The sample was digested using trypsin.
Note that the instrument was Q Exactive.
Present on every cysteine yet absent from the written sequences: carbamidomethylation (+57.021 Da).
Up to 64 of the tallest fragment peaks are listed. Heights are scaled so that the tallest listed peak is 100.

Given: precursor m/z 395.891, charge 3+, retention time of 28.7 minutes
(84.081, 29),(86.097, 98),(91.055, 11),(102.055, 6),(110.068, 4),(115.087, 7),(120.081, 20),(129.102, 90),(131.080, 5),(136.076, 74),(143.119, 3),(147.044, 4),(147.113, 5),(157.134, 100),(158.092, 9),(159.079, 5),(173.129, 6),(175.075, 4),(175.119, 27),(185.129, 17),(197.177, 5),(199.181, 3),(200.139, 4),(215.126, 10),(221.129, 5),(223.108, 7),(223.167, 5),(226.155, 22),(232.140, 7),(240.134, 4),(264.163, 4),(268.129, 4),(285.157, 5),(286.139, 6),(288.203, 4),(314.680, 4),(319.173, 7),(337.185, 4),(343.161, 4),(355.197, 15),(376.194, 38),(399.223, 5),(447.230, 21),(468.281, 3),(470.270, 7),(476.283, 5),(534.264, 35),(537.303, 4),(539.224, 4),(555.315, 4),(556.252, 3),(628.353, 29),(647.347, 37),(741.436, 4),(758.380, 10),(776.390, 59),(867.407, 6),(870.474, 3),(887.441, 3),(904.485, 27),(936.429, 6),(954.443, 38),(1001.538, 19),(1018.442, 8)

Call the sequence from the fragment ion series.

The neutral mass is 1184.651 Da for the 3+ precursor at m/z 395.891.

y ladder, read from the C-terminal end, beginning with water plus a proton (19.018):
y1 175.119: +156.101 = R
y2 232.140: +57.021 = G
y3 319.173: +87.033 = S
y4 376.194: +57.021 = G
y5 447.230: +71.036 = A
y6 534.264: +87.034 = S
y7 647.347: +113.083 = L/I
y8 776.390: +129.043 = E
y9 904.485: +128.095 = K
y10 1001.538: +97.053 = P
How far from the last y ion to MH+? 184.12 = a mass that would fit A + L/I

Combined: [184.12 Da]PKELSAGSGR. These steps give only the mass of each gap. L stands for leucine or isoleucine, which have the same mass.

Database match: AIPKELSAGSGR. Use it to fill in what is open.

184.12 = AI (calculated 184.121)
Whole peptide: calculated 1184.651 Da, measured 1184.651.

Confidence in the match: 99%
Labelled peaks: 84.081 is K-NH3 immonium, 86.097 is L/I immonium, 102.055 is E immonium, 157.134 is a(2), 158.092 is y(1)-NH3, 175.119 is y(1), 185.129 is b(2), 226.155 is internal PK, 232.140 is y(2), 319.173 is y(3), 337.185 is internal PKE-H2O, 355.197 is internal PKE, 376.194 is y(4), 447.230 is y(5), 468.281 is internal IPKE, 534.264 is y(6), 647.347 is y(7), 758.380 is y(8)-H2O, 776.390 is y(8), 904.485 is y(9), 1001.538 is y(10)
Probably co-isolated: VGGVEIPNNKR (3+, m/z 394.89): 555.315 is b(6), 628.353 is y(5), 741.436 is y(6), 870.474 is y(7)